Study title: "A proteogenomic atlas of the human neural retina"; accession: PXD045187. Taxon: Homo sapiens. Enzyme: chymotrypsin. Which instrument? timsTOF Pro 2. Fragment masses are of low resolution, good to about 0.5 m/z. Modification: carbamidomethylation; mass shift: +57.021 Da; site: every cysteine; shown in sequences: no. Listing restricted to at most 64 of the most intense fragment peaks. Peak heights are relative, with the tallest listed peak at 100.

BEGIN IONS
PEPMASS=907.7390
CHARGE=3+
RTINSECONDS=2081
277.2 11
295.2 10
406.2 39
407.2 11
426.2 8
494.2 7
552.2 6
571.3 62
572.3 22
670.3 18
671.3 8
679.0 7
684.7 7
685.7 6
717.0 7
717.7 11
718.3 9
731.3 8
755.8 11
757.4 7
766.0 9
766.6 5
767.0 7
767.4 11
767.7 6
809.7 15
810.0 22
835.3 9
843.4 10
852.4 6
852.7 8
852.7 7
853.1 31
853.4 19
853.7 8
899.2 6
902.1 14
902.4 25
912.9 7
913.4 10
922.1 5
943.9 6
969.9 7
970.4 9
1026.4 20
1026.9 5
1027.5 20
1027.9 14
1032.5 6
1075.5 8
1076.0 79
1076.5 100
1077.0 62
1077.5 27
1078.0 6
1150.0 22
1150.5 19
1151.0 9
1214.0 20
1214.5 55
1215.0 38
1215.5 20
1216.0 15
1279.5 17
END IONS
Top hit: MHPQPEDPAKESYQDANLVFEEF
Posterior probability: 90%
Modified residues: none; Calculated mass: 2720.2064 Da; Error: -4.1 ppm; Bond coverage: 10 of 22; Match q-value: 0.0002; Source protein: S-arrestin (SAG, P10523); Position in protein: 360-382; Order not fixed by the main ion series: M1-Q4, P5-D7, P8-Y13, Q14-A16
Fragment matches: 277.2 y2-H2O, 295.2 y2, 406.2 y3-H2O, 407.2 y3-H2O M+1, 494.2 b4, 571.3 y4, 572.3 y4 M+1, 670.3 y5, 671.3 y5 M+1, 755.8 b13++, 810.0 b21+++, 835.3 b7, 853.1 b22+++, 902.1 parent-H2O+++, 912.9 b16++, 943.9 y16++, 970.4 b17++, 1026.4 b18++, 1076.5 b19++, 1150.0 b20++, 1214.5 b21++